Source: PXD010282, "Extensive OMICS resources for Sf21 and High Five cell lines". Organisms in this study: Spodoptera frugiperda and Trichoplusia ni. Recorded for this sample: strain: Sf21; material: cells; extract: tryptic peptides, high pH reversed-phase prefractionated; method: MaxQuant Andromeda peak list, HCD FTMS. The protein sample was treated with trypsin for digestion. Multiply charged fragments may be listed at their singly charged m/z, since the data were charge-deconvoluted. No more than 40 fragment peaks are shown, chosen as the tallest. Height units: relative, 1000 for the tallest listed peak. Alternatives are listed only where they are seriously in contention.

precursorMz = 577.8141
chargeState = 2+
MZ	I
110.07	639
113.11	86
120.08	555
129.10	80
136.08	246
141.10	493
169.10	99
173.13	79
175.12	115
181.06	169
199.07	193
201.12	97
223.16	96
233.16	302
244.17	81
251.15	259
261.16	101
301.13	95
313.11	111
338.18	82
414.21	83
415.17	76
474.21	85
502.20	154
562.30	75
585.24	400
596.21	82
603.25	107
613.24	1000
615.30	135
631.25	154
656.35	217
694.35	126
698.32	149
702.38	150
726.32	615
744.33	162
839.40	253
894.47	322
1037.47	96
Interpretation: FLSILNEYR, 65% or none of these, 35%
Observed mass: 1153.614 Da
Labelled peaks: 120.08 -> imm. F | 136.08 -> imm. Y | 175.12 -> y1 | 233.16 -> a2 | 261.16 -> b2 | 338.18 -> y2 | 694.35 -> y5 | 894.47 -> y7